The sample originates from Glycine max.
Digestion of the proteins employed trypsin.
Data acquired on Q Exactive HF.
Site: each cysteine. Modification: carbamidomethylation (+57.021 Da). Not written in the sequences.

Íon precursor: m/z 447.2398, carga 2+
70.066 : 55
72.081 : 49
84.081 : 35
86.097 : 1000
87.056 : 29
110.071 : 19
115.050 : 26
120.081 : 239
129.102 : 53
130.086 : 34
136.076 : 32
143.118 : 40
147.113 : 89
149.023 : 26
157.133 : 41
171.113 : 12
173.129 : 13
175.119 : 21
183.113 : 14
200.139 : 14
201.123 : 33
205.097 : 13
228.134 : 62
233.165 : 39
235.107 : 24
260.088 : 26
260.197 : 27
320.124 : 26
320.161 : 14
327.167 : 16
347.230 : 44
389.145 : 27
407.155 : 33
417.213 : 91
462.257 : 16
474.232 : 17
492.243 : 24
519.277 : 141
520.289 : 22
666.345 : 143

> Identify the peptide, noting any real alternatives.
1) GGLFGDSIK | 99%

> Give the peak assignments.
147.113  y1 +K
260.197  y2 +I
347.230  y3 +S
462.257  y4 +D
519.277  y5 +G
666.345  y6 +F
115.050  b2 +GG
228.134  b3 +L
129.102  y1-H2O
130.086  y1-NH3
87.056  a2
200.139  a3
143.118  internal-GL-CO
171.113  internal-GL
173.129  internal-SI-CO
183.113  internal-SI-H2O
201.123  internal-SI
205.097  internal-FG
260.088  internal-GDS
320.124  internal-FGD
407.155  internal-FGDS
84.081  K-NH3 immonium
86.097  L/I immonium
120.081  F immonium

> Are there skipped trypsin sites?
Zero missed sites.